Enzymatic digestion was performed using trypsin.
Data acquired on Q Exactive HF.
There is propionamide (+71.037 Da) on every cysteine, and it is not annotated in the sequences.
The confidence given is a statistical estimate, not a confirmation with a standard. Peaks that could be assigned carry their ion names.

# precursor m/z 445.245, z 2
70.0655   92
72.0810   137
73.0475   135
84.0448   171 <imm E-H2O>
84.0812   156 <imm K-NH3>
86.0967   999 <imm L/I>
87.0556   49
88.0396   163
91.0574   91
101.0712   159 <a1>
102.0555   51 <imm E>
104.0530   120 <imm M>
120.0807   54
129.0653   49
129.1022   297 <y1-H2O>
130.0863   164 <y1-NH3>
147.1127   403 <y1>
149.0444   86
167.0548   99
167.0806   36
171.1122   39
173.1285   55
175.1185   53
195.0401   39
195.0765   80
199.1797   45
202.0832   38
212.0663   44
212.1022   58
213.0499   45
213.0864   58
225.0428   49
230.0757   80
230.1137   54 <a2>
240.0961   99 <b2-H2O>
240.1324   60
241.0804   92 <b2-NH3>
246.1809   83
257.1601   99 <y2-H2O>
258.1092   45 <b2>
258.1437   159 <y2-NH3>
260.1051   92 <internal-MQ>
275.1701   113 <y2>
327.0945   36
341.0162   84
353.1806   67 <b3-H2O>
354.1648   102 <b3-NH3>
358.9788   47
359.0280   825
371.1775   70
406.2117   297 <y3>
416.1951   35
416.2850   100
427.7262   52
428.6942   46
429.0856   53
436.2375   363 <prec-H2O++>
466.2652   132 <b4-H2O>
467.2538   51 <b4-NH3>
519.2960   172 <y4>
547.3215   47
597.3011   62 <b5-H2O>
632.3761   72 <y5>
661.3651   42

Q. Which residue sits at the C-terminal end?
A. K (lysine).

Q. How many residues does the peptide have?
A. Residue count: 7.

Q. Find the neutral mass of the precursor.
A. (m/z − 1.00728) × 2 = 888.475 Da.

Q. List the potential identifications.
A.
* QELLMQK, very strong

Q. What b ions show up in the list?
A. b2.